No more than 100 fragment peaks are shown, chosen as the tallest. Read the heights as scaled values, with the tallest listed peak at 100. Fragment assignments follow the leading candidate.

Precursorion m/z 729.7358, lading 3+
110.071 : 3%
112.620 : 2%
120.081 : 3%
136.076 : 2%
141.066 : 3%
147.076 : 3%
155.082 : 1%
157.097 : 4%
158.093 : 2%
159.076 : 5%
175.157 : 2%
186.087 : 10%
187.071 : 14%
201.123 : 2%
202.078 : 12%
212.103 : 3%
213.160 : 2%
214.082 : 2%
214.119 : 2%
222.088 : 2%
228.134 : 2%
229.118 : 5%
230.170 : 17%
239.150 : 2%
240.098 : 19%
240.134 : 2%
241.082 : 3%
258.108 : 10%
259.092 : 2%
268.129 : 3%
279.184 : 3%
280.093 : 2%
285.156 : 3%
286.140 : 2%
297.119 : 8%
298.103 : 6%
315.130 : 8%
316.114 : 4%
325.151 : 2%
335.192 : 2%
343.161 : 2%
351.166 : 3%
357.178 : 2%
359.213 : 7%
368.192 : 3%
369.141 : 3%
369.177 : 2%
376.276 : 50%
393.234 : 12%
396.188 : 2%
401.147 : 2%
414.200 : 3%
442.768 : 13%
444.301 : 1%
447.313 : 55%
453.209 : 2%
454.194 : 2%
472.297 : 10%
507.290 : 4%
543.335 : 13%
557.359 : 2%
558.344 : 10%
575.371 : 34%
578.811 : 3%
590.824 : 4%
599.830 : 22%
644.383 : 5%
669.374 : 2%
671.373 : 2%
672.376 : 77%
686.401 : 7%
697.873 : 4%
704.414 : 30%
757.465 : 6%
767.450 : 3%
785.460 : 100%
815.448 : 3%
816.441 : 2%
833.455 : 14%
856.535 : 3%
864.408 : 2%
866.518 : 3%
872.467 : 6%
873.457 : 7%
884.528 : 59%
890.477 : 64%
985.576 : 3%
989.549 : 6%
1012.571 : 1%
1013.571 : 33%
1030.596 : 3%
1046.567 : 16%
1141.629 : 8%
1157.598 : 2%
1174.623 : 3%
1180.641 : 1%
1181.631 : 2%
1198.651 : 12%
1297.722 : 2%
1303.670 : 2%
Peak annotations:
376.276 y1 +K[TMT6plex]
447.313 y2 +A
575.371 y3 +Q
704.414 y4 +E
833.455 y5 +E
890.477 y6 +G
989.549 y7 +V
1046.567 y8 +G
1174.623 y9 +Q
1303.670 y10 +E
359.213 b1 +[TMT6plex]-E
472.297 b2 +I
543.335 b3 +A
672.376 b4 +E
785.460 b5 +L
884.528 b6 +V
1013.571 b7 +E
1141.629 b8 +Q
1198.651 b9 +G
1297.722 b10 +V
557.359 y3-H2O
558.344 y3-NH3
686.401 y4-H2O
815.448 y5-H2O
872.467 y6-H2O
873.457 y6-NH3
1157.598 y9-NH3
578.811 y9-H2O 2+
767.450 b5-H2O
866.518 b6-H2O
1180.641 b9-H2O
1181.631 b9-NH3
444.301 a2
644.383 a4
757.465 a5
856.535 a6
985.576 a7
157.097 int GV
158.093 int QG-CO
159.076 int GE-CO
186.087 int QG
187.071 int GE
201.123 int VE-CO
213.160 int LV
214.119 int GVG
229.118 int VE
240.098 int EQ-H2O
241.082 int EE-H2O
258.108 int EQ
259.092 int EE
268.129 int VGE-H2O
285.156 int QGV
286.140 int VGE
297.119 int EQG-H2O
298.103 int GEE-H2O
315.130 int EQG
316.114 int GEE
343.161 int GVGE
357.178 int VEQ
414.200 int VEQG
230.170 cleaved tag
Suggested sequence: [TMT6plex]-EIAELVEQGVGEEQAK[TMT6plex]
Conf.: 0.99
PTMs: a TMT 6/10/11-plex tag on the N-terminus and a TMT 6/10/11-plex tag on K16
Monoisotopic mass: 2186.1836 Da
Mass error: +0.9 ppm
Explained intensity: 85%
Bonds covered: 15 of 15
Source protein: Arginine--tRNA ligase (argS, A0A411DKF6)
Residues: 204-219
Neutral mass: 2186.186 Da

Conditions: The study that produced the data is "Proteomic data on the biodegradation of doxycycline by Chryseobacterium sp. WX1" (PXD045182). Sample organism: Chryseobacterium sp. P567. Conditions of this sample: strain: WX1; material: cells; time: 24 h; medium: doxycycline degradation medium. The proteins had been digested by trypsin. Recorded with HCD fragmentation (instrument: Orbitrap Exploris 480).